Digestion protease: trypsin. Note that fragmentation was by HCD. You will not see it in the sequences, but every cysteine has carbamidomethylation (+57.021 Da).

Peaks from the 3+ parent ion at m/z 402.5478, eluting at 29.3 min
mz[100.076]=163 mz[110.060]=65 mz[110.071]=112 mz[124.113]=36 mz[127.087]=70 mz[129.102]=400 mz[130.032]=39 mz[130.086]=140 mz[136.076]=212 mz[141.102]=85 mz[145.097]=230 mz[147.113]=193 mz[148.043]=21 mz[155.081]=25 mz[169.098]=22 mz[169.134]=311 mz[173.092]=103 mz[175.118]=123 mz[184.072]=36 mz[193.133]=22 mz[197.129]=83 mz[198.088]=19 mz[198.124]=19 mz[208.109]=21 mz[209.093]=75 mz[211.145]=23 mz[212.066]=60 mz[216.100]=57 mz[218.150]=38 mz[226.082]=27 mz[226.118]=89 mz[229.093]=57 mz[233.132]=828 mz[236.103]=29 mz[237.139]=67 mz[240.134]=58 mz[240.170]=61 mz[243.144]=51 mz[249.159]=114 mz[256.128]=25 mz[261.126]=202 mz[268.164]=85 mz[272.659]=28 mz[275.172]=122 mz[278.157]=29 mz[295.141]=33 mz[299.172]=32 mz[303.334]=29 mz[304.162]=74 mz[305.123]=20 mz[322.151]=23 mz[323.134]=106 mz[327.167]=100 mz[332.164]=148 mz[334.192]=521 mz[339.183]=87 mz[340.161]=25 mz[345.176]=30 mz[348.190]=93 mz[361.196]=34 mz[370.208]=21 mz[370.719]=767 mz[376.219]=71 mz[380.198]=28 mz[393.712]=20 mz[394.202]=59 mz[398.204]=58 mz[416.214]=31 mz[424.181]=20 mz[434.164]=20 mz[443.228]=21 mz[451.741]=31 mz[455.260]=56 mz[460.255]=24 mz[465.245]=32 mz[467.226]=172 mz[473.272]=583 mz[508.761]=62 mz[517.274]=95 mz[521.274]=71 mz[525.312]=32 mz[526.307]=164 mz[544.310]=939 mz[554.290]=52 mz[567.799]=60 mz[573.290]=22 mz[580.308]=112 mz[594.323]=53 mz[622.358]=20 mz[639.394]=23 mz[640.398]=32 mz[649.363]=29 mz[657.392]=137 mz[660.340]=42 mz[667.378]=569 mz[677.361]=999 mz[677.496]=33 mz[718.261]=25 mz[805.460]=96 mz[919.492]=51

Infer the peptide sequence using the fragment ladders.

From precursor m/z 402.5478 and charge 3+, the neutral mass comes to 1204.622 Da.

y ladder as read from the C-terminus, with water plus a proton (19.018) as the base:
y1 175.118: +156.100 = R
y2 304.162: +129.044 = E
y3 467.226: +163.064 = Y
y4 580.308: +113.082 = L/I
y5 677.361: +97.053 = P
y6 805.460: +128.099 = K
y7 919.492: +114.032 = N
Remaining mass between the last y ion and MH+: 286.14 = an unassigned stretch

These steps get as far as <286.14>NKPLYER, leaving the gaps open. L is written for L/I.

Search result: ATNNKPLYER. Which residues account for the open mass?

ATN accounts for the 286.14 gap (calc. 286.128).
The peptide's calculated mass is 1204.620 Da.

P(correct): 99%
Interpreted peaks:
- 136.076: Y immonium
- 145.097: a2
- 155.081: b2-H2O
- 173.092: b2
- 175.118: y1
- 304.162: y2
- 339.183: y5 2+
- 370.208: b7 2+
- 443.228: b8-NH3 2+
- 451.741: b8 2+
- 460.255: y7 2+
- 467.226: y3
- 508.761: y8-NH3 2+
- 517.274: y8 2+
- 567.799: y9 2+
- 580.308: y4
- 660.340: y5-NH3
- 677.361: y5
- 805.460: y6
- 919.492: y7